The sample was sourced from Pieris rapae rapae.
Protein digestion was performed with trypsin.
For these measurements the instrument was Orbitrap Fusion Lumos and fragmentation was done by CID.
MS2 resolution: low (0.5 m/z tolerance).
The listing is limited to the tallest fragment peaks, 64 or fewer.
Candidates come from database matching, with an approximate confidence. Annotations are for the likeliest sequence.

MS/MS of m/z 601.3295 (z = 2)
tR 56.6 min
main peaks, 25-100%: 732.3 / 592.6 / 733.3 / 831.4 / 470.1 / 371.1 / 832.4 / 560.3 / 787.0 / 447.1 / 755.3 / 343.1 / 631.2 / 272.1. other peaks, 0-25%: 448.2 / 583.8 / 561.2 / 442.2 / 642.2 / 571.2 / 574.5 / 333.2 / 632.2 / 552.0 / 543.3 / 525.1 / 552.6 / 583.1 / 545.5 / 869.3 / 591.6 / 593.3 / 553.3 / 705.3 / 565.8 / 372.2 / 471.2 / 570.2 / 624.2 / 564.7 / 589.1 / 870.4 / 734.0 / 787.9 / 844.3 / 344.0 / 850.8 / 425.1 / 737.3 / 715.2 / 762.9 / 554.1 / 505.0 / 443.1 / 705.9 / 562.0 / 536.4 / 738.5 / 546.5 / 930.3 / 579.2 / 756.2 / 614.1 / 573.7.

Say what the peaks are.
272.1 is b3 | 333.2 is y3 | 343.1 is a4 | 371.1 is b4 | 372.2 is b4 M+1 | 442.2 is a5 | 447.1 is y4 | 470.1 is b5 | 471.2 is b5 M+1 | 552.0 is y11++ | 553.3 is b6-H2O | 560.3 is y5 | 571.2 is b6 | 592.6 is precursor-H2O++ | 624.2 is b7-H2O | 631.2 is y6 | 632.2 is y6 M+1 | 642.2 is b7 | 732.3 is y7 | 737.3 is b8-H2O | 755.3 is b8 | 756.2 is b8 M+1 | 831.4 is y8 | 869.3 is b9 | 870.4 is b9 M+1

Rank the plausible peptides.
VGDVVTALNGTR
Match confidence: 0.99
Other candidates: none close